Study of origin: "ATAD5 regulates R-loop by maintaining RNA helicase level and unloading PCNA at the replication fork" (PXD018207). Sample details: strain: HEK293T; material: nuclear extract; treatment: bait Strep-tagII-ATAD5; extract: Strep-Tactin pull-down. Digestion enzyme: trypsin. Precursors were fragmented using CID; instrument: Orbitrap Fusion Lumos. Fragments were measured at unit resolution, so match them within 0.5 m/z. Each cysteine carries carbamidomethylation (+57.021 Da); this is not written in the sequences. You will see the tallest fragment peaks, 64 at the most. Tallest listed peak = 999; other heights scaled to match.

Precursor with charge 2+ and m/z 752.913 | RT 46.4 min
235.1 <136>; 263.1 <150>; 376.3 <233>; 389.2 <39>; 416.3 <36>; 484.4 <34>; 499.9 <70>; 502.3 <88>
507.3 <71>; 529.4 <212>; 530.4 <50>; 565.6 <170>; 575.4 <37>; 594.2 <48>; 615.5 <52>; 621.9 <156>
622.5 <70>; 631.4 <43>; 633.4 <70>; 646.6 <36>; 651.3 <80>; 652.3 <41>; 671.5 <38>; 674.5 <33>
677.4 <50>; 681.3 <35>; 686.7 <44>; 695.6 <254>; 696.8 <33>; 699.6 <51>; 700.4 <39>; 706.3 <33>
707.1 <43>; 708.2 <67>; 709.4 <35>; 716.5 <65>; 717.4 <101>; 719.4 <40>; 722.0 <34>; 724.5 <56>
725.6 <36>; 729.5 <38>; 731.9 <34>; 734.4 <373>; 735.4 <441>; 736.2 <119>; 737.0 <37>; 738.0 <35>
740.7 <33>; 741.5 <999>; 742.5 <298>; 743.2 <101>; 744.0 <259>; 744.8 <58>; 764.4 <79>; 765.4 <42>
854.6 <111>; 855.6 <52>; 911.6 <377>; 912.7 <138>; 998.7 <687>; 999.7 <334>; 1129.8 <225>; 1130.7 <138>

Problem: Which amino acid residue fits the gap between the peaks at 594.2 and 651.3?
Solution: Here the gap is 57.1, a match for glycine (G) with its residue mass of 57.0.

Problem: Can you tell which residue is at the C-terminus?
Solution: It is arginine (R).

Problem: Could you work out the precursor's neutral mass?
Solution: Mass (neutral) 1503.811 Da, computed as (m/z − 1.00728) × 2.

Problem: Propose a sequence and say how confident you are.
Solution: DFLMSGLPDLLKR [0.99]

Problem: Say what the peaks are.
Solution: {"a2": 235.1, "b2": 263.1, "b3": 376.3, "y3": 416.3, "y9^2+": 499.9, "b4": 507.3, "y4": 529.4, "y4 13C": 530.4, "y10^2+": 565.6, "b5": 594.2, "y11^2+": 621.9, "b6-H2O": 633.4, "b6": 651.3, "b6 13C": 652.3, "y12^2+": 695.6, "y6-NH3": 724.5, "y6": 741.5, "y6 13C": 742.5, "parent-H2O^2+": 744.0, "b7": 764.4, "b7 13C": 765.4, "y7": 854.6, "y7 13C": 855.6, "y8": 911.6, "y8 13C": 912.7, "y9": 998.7, "y9 13C": 999.7, "y10": 1129.8, "y10 13C": 1130.7}

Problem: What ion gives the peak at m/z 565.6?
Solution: mz=565.6; ion=y10^2+; description=the last 10 residues (MSGLPDLLKR), charge 2+